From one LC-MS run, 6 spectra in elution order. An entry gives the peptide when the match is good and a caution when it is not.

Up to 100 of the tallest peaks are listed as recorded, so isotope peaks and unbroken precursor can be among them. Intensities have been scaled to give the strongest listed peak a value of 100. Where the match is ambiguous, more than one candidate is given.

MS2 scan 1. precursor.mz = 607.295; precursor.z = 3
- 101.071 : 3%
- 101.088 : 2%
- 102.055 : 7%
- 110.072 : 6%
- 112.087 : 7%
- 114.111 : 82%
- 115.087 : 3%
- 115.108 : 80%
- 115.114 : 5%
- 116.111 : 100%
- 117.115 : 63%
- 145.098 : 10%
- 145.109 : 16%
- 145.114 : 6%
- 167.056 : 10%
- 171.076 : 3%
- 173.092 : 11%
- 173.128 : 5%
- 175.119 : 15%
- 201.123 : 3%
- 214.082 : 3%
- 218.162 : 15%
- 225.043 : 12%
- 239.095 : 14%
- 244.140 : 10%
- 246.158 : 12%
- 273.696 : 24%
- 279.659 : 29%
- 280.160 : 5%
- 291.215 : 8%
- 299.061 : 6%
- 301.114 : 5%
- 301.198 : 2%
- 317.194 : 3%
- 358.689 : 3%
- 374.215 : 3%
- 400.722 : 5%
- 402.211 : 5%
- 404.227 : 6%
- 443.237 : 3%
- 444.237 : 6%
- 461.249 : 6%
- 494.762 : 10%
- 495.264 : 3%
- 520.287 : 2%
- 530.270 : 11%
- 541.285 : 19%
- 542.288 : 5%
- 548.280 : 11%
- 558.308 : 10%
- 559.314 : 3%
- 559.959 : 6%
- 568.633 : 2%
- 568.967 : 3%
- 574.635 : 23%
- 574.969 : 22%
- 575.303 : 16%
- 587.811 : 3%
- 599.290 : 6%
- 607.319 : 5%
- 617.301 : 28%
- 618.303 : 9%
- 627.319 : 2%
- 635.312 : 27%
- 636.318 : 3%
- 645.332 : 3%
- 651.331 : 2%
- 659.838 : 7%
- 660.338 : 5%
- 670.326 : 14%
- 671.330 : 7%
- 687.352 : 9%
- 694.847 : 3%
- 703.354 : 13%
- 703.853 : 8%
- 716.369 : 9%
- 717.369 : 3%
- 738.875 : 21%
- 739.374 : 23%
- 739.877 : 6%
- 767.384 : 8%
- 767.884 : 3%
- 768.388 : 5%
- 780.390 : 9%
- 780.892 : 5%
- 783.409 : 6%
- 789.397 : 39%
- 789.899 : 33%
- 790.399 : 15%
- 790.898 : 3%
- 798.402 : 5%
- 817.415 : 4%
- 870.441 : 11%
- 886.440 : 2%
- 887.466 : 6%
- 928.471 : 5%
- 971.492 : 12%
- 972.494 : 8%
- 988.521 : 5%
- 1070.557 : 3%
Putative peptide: (itraq4)-TASGSSVTSLEGTRS(ph)R - 0.90; alternatively (itraq4)-TASGSSVTSLEGT(ph)RSR - 0.05
Localization is not certain.
Annotation, assuming the first:
m/z 102.055: imm. E
m/z 112.087: imm. R-NH3
m/z 114.111: reporter ion
m/z 115.108: reporter ion
m/z 115.114: reporter ion
m/z 116.111: reporter ion
m/z 117.115: reporter ion
m/z 145.109: tag ion
m/z 173.128: int(VT-CO)
m/z 175.119: y1
m/z 201.123: int(VT)
m/z 218.162: a1
m/z 244.140: y2-H3PO4
m/z 246.158: b1
m/z 279.659: y5-H3PO4^2
m/z 280.160: y5-H3PO4^2 M+1
m/z 317.194: b2
m/z 400.722: y7-H3PO4^2
m/z 404.227: b3
m/z 443.237: b4-H2O
m/z 444.237: y8-H3PO4^2
m/z 461.249: b4
m/z 494.762: y9-H3PO4^2
m/z 495.264: y9-H3PO4^2 M+1
m/z 520.287: a5
m/z 530.270: b5-H2O
m/z 548.280: b5
m/z 558.308: y5-H3PO4
m/z 559.314: y5-H3PO4 M+1
m/z 574.635: prec-H3PO4^3
m/z 574.969: prec-H3PO4^3 M+1
m/z 575.303: prec-H3PO4^3 M+2
m/z 587.811: y11-H3PO4^2
m/z 607.319: a6
m/z 617.301: b6-H2O
m/z 618.303: b6-H2O M+1
m/z 635.312: b6
m/z 636.318: b6 M+1
m/z 659.838: y13-H3PO4^2
m/z 660.338: y13-H3PO4^2 M+1
m/z 687.352: y6-H3PO4
m/z 703.354: y14-H3PO4^2
m/z 703.853: y14-H3PO4^2 M+1
m/z 716.369: b7-H2O
m/z 717.369: b7-H2O M+1
m/z 738.875: y15-H3PO4^2
m/z 739.374: y15-H3PO4^2 M+1
m/z 739.877: y15-H3PO4^2 M+2
m/z 817.415: b8-H2O
m/z 887.466: y8-H3PO4
m/z 988.521: y9-H3PO4

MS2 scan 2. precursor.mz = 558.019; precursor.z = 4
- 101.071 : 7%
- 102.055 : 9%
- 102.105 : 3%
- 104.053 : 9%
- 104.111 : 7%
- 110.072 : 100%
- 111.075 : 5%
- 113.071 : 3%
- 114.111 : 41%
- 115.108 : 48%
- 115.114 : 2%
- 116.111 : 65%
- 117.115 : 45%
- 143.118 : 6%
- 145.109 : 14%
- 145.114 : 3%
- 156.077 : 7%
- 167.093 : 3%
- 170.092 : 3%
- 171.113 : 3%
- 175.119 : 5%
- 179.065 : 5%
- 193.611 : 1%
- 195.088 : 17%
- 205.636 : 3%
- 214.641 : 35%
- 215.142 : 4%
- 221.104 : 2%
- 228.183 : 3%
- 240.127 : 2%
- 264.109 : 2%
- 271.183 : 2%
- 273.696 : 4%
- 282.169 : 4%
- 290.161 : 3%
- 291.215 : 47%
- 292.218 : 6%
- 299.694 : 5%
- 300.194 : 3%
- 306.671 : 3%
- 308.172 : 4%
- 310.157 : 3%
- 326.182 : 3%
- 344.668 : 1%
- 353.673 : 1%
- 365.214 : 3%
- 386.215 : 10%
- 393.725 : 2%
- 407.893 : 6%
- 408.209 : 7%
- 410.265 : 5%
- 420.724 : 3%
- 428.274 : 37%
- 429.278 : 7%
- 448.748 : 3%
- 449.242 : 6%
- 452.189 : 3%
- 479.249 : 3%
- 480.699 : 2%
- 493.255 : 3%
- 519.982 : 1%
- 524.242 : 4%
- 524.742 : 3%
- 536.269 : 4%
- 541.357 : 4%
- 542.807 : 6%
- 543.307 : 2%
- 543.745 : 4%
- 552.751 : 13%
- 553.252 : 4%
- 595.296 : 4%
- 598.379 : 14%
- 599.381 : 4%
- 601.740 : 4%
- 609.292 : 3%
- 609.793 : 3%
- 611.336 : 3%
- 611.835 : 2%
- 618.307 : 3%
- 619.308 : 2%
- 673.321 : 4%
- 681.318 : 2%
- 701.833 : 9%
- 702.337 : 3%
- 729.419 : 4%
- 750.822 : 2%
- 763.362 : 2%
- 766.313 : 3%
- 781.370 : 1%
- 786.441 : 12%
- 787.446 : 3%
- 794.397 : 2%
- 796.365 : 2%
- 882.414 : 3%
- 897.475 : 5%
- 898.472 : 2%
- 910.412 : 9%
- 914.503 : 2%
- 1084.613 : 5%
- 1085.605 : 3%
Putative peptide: (itraq4)-HGS(ph)AGTSGEHGLQGMGLHK(itraq4) - 0.90; alternatively (itraq4)-HGSAGTS(ph)GEHGLQGMGLHK(itraq4) - 0.05
Localization is not certain.
Annotation, assuming the first:
m/z 101.071: imm. Q
m/z 102.055: imm. E
m/z 104.053: imm. M
m/z 110.072: imm. H
m/z 111.075: imm. H M+1
m/z 114.111: reporter ion
m/z 115.108: reporter ion
m/z 115.114: reporter ion
m/z 116.111: reporter ion
m/z 117.115: reporter ion
m/z 143.118: int(GL-CO)
m/z 145.109: tag ion
m/z 167.093: int(HG-CO)
m/z 171.113: int(GL)
m/z 195.088: int(HG)
m/z 214.641: y2^2
m/z 215.142: y2^2 M+1
m/z 240.127: b4-H3PO4^2
m/z 271.183: y3^2
m/z 282.169: b1
m/z 291.215: y1
m/z 292.218: y1 M+1
m/z 299.694: y4^2
m/z 300.194: y4^2 M+1
m/z 308.172: int(HGL)
m/z 365.214: y5^2
m/z 393.725: y6^2
m/z 407.893: y10^3
m/z 408.209: b3-H3PO4
m/z 410.265: y2-H2O
m/z 428.274: y2
m/z 429.278: y2 M+1
m/z 449.242: y7-NH3^2
m/z 479.249: b4-H3PO4
m/z 524.242: b10-H3PO4^2
m/z 524.742: b10-H3PO4^2 M+1
m/z 536.269: b5-H3PO4
m/z 541.357: y3
m/z 542.807: y9^2
m/z 543.307: y9^2 M+1
m/z 552.751: b11-H3PO4^2
m/z 553.252: b11-H3PO4^2 M+1
m/z 598.379: y4
m/z 599.381: y4 M+1
m/z 601.740: b11^2
m/z 609.292: b12-H3PO4^2
m/z 609.793: b12-H3PO4^2 M+1
m/z 611.336: y10^2
m/z 611.835: y10^2 M+1
m/z 673.321: b13-H3PO4^2
m/z 701.833: b14-H3PO4^2
m/z 702.337: b14-H3PO4^2 M+1
m/z 729.419: y5
m/z 750.822: b14^2
m/z 781.370: b8-H3PO4
m/z 786.441: y6
m/z 787.446: y6 M+1
m/z 897.475: y7-NH3
m/z 898.472: y7-NH3 M+1
m/z 910.412: b9-H3PO4
m/z 914.503: y7
m/z 1084.613: y9

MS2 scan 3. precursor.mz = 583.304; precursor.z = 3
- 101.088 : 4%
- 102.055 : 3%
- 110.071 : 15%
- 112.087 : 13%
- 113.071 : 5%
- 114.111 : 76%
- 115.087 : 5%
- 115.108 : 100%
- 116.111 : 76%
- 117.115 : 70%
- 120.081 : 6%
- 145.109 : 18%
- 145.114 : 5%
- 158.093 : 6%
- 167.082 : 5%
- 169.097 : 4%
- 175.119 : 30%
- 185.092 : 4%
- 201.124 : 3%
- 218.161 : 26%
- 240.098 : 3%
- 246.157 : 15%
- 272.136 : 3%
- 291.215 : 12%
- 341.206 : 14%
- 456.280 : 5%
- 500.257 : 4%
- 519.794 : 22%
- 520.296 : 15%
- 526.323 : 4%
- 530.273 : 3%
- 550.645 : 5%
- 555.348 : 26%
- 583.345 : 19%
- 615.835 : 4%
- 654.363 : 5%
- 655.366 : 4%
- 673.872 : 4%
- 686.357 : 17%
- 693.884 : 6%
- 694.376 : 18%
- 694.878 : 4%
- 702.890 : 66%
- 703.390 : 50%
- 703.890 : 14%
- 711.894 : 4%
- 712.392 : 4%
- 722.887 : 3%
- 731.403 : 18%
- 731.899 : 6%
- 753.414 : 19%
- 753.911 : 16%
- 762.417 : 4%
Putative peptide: (itraq4)-TPSIS(ph)PVRVSPNNR - 0.70; alternatively (itraq4)-TPS(ph)ISPVRVSPNNR - 0.15
Localization is not certain.
Annotation, assuming the first:
m/z 112.087: imm. R-NH3
m/z 114.111: reporter ion
m/z 115.108: reporter ion
m/z 116.111: reporter ion
m/z 117.115: reporter ion
m/z 145.109: tag ion
m/z 158.093: y1-NH3
m/z 167.082: int(PS-H2O)
m/z 175.119: y1
m/z 185.092: int(PS)
m/z 201.124: int(SI)
m/z 218.161: a1
m/z 246.157: b1
m/z 272.136: y2-NH3
m/z 500.257: y4
m/z 519.794: y9^2
m/z 520.296: y9^2 M+1
m/z 550.645: prec-H3PO4^3
m/z 654.363: y12-H3PO4^2
m/z 686.357: y6
m/z 702.890: y13-H3PO4^2
m/z 703.390: y13-H3PO4^2 M+1
m/z 703.890: y13-H3PO4^2 M+2

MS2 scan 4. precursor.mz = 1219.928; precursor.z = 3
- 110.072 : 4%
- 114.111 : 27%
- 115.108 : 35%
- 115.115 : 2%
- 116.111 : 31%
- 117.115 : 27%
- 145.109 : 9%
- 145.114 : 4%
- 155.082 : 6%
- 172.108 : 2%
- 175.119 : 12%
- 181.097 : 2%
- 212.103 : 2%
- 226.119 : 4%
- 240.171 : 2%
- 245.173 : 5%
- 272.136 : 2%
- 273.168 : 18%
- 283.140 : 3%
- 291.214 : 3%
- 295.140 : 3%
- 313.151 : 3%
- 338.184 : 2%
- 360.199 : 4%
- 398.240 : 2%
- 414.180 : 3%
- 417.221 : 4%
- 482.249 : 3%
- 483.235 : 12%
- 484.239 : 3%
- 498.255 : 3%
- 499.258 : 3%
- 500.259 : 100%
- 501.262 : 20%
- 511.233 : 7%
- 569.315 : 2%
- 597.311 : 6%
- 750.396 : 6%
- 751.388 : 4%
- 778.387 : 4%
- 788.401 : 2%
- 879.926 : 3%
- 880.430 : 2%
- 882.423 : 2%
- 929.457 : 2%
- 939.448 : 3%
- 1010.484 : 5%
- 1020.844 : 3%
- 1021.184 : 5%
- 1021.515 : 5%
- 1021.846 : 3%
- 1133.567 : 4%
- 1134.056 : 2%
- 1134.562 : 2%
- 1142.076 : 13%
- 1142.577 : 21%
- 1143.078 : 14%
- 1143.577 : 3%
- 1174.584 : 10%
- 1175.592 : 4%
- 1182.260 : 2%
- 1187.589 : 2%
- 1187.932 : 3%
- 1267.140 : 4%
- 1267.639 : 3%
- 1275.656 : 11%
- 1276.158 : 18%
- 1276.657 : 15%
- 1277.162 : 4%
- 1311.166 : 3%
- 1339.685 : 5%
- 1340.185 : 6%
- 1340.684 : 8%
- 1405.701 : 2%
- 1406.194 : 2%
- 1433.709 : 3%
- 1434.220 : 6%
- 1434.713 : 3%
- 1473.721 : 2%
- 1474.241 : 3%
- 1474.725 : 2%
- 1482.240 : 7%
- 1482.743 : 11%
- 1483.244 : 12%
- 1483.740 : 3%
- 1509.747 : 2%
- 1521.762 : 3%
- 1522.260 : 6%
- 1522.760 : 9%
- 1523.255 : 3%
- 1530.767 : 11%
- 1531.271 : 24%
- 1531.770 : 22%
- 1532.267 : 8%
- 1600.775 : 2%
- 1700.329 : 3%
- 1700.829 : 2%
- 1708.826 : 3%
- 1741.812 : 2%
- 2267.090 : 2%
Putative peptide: (itraq4)-QSGT(ph)PPGMGAPGIPGASIVGGAGGREPSTTSGGGQLNR - 0.99
Annotation:
m/z 114.111: reporter ion
m/z 115.108: reporter ion
m/z 115.115: reporter ion
m/z 116.111: reporter ion
m/z 117.115: reporter ion
m/z 145.109: tag ion
m/z 155.082: int(PG)
m/z 175.119: y1
m/z 226.119: int(GAP)
m/z 245.173: a1
m/z 272.136: y2-NH3
m/z 273.168: b1
m/z 283.140: int(GAPG)
m/z 313.151: int(PGAS)
m/z 360.199: b2
m/z 414.180: int(PGMGA)
m/z 417.221: b3
m/z 500.259: b4-H3PO4
m/z 501.262: b4-H3PO4 M+1
m/z 511.233: int(PPGMGA)
m/z 597.311: b5-H3PO4
m/z 751.388: b7-H3PO4
m/z 778.387: y16-H2O^2
m/z 788.401: y8
m/z 879.926: y19^2
m/z 880.430: y19^2 M+1
m/z 882.423: b8-H3PO4
m/z 929.457: y20^2
m/z 939.448: b9-H3PO4
m/z 1010.484: b10-H3PO4
m/z 1133.567: y25-NH3^2
m/z 1142.076: y25^2
m/z 1142.577: y25^2 M+1
m/z 1143.078: y25^2 M+2
m/z 1143.577: y25^2 M+3
m/z 1174.584: y12
m/z 1175.592: y12 M+1
m/z 1267.140: y28-NH3^2
m/z 1267.639: y28-NH3^2 M+1
m/z 1275.656: y28^2
m/z 1276.158: y28^2 M+1
m/z 1276.657: y28^2 M+2
m/z 1277.162: y28^2 M+3
m/z 1311.166: y29^2
m/z 1339.685: y30^2
m/z 1340.185: y30^2 M+1
m/z 1340.684: y30^2 M+2
m/z 1433.709: y32^2
m/z 1434.220: y32^2 M+1
m/z 1434.713: y32^2 M+2
m/z 1473.721: y33-NH3^2
m/z 1482.240: y33^2
m/z 1482.743: y33^2 M+1
m/z 1483.244: y33^2 M+2
m/z 1483.740: y33^2 M+3
m/z 1521.762: y34-H2O^2
m/z 1522.260: y34-NH3^2
m/z 1522.760: y34-NH3^2 M+1
m/z 1523.255: y34-NH3^2 M+2
m/z 1530.767: y34^2
m/z 1531.271: y34^2 M+1
m/z 1531.770: y34^2 M+2
m/z 1532.267: y34^2 M+3
m/z 1741.812: y19-NH3

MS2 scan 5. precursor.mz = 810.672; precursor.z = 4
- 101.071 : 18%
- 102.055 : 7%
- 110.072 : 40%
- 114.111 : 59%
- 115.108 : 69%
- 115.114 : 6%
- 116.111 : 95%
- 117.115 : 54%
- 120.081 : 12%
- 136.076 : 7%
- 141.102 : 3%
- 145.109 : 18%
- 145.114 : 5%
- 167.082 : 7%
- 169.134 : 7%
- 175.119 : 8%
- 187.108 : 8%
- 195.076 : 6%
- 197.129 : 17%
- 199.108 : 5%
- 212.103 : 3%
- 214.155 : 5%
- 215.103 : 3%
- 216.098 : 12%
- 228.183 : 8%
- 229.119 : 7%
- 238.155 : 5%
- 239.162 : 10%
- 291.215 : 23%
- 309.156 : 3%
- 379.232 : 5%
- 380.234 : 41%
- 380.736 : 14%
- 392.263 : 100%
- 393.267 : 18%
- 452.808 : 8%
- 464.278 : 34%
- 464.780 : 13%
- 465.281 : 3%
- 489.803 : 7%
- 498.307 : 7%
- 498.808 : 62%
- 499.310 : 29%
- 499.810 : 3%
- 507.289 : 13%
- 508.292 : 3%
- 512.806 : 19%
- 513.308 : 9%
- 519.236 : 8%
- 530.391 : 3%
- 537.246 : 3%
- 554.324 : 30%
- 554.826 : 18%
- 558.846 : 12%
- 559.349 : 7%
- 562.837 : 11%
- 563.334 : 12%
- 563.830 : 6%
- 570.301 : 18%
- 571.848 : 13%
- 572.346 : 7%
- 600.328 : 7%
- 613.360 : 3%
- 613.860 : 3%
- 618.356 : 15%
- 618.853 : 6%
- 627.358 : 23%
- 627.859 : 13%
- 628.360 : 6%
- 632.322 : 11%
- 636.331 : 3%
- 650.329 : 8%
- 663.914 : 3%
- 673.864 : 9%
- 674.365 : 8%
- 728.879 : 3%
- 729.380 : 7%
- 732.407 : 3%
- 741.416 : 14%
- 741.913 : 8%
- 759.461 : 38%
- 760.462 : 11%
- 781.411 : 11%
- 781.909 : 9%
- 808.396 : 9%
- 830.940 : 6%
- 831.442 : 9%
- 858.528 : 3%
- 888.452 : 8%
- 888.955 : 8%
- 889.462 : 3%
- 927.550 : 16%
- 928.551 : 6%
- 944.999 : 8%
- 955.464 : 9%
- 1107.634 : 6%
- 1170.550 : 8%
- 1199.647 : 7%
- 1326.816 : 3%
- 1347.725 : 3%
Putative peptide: (itraq4)-K(itraq4)LGGDVS(ph)PTQIDVSQFGSFK(itraq4)EDTK(itraq4) - 0.99
Annotation:
m/z 101.071: imm. Q
m/z 102.055: imm. E
m/z 114.111: reporter ion
m/z 115.108: reporter ion
m/z 115.114: reporter ion
m/z 116.111: reporter ion
m/z 117.115: reporter ion
m/z 120.081: imm. F
m/z 145.109: tag ion
m/z 187.108: int(VS)
m/z 199.108: int(PT)
m/z 215.103: int(DV)
m/z 216.098: int(SQ)
m/z 229.119: int(ID)
m/z 291.215: y1
m/z 380.234: b5^2
m/z 380.736: b5^2 M+1
m/z 392.263: y2
m/z 393.267: y2 M+1
m/z 464.278: b7-H3PO4^2
m/z 464.780: b7-H3PO4^2 M+1
m/z 465.281: b7-H3PO4^2 M+2
m/z 507.289: y3
m/z 508.292: y3 M+1
m/z 512.806: b8-H3PO4^2
m/z 513.308: b8-H3PO4^2 M+1
m/z 530.391: b2
m/z 563.334: b9-H3PO4^2
m/z 600.328: y8^2
m/z 627.358: b10-H3PO4^2
m/z 627.859: b10-H3PO4^2 M+1
m/z 628.360: b10-H3PO4^2 M+2
m/z 636.331: y4
m/z 673.864: y9^2
m/z 674.365: y9^2 M+1
m/z 729.380: y10-NH3^2
m/z 741.416: b12-H3PO4^2
m/z 741.913: b12-H3PO4^2 M+1
m/z 759.461: b5
m/z 760.462: b5 M+1
m/z 781.411: y11^2
m/z 781.909: y11^2 M+1
m/z 830.940: y12^2
m/z 831.442: y12^2 M+1
m/z 858.528: b6
m/z 888.452: y13^2
m/z 888.955: y13^2 M+1
m/z 889.462: y13^2 M+2
m/z 927.550: b7-H3PO4
m/z 928.551: b7-H3PO4 M+1
m/z 944.999: y14^2
m/z 1199.647: y8

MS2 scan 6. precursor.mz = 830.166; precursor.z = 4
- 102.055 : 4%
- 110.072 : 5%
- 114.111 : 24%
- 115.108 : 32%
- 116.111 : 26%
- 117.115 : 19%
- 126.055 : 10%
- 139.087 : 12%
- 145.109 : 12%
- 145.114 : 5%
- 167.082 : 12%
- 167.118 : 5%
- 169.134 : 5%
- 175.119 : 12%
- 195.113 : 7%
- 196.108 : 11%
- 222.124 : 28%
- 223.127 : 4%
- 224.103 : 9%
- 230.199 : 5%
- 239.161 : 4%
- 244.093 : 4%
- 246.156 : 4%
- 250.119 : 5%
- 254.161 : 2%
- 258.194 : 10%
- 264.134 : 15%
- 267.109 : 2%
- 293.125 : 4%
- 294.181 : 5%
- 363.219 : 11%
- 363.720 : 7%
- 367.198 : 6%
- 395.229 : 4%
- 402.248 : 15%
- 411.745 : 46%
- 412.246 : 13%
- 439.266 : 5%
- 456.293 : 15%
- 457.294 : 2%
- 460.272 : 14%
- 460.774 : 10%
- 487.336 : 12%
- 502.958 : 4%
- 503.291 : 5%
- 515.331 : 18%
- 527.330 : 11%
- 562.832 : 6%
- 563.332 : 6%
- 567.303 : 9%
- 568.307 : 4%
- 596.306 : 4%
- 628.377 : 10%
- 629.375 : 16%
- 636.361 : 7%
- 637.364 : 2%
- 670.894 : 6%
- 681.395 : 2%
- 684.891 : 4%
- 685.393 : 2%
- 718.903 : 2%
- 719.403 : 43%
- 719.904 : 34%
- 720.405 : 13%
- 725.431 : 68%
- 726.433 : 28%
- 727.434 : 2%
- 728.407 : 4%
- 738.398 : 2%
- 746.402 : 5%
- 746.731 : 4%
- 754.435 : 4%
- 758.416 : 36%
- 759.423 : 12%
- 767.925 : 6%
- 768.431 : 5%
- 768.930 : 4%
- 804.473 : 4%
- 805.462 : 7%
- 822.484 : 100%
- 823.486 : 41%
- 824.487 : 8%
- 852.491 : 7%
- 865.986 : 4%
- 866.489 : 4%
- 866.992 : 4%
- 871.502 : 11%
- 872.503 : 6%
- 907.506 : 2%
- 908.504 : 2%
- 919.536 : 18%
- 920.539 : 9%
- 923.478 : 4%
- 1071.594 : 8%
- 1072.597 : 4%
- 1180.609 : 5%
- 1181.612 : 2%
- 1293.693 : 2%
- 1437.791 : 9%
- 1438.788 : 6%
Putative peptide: (itraq4)-LSGINEIPRPFS(ph)PPVTSNTS(ph)PPPTAPLAR - 0.80; alternatively (itraq4)-LSGINEIPRPFS(ph)PPVTS(ph)NTSPPPTAPLAR - 0.10; alternatively (itraq4)-LSGINEIPRPFS(ph)PPVTSNT(ph)SPPPTAPLAR - 0.05; alternatively (itraq4)-LSGINEIPRPFS(ph)PPVT(ph)SNTSPPPTAPLAR - 0.05
Localization is not certain.
Annotation, assuming the first:
m/z 102.055: imm. E
m/z 114.111: reporter ion
m/z 115.108: reporter ion
m/z 116.111: reporter ion
m/z 117.115: reporter ion
m/z 145.109: tag ion
m/z 167.118: int(PP-CO)
m/z 175.119: y1
m/z 195.113: int(PP)
m/z 230.199: a1
m/z 244.093: int(NE)
m/z 246.156: y2
m/z 254.161: int(PR)
m/z 258.194: b1
m/z 294.181: int(PPV)
m/z 363.219: y7^2
m/z 363.720: y7^2 M+1
m/z 367.198: int(PPTA)
m/z 395.229: int(PPVT)
m/z 402.248: b3
m/z 411.745: y8^2
m/z 412.246: y8^2 M+1
m/z 439.266: y4-NH3
m/z 456.293: y4
m/z 457.294: y4 M+1
m/z 460.272: y9^2
m/z 460.774: y9^2 M+1
m/z 487.336: a4
m/z 515.331: b4
m/z 527.330: y5
m/z 562.832: b9^2
m/z 563.332: b9^2 M+1
m/z 596.306: int(PPVTSN)
m/z 628.377: y6
m/z 629.375: b5
m/z 684.891: b11^2
m/z 685.393: b11^2 M+1
m/z 719.403: b12-H3PO4^2
m/z 719.904: b12-H3PO4^2 M+1
m/z 720.405: b12-H3PO4^2 M+2
m/z 725.431: y7
m/z 726.433: y7 M+1
m/z 727.434: y7 M+2
m/z 758.416: b6
m/z 759.423: b6 M+1
m/z 767.925: b13-H3PO4^2
m/z 768.431: b13-H3PO4^2 M+1
m/z 768.930: b13-H3PO4^2 M+2
m/z 804.473: y8-H2O
m/z 805.462: y8-NH3
m/z 822.484: y8
m/z 823.486: y8 M+1
m/z 824.487: y8 M+2
m/z 865.986: b15-H3PO4^2
m/z 866.489: b15-H3PO4^2 M+1
m/z 866.992: b15-H3PO4^2 M+2
m/z 871.502: b7
m/z 872.503: b7 M+1
m/z 919.536: y9
m/z 920.539: y9 M+1
m/z 1437.791: b12-H3PO4
m/z 1438.788: b12-H3PO4 M+1

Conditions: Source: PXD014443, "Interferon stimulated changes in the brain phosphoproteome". The sample was taken from Mus musculus. The sample: material: primary astrocytes; extract: singly phosphorylated peptides; fraction: 2. Proteolysis: trypsin. Acquired on Q Exactive.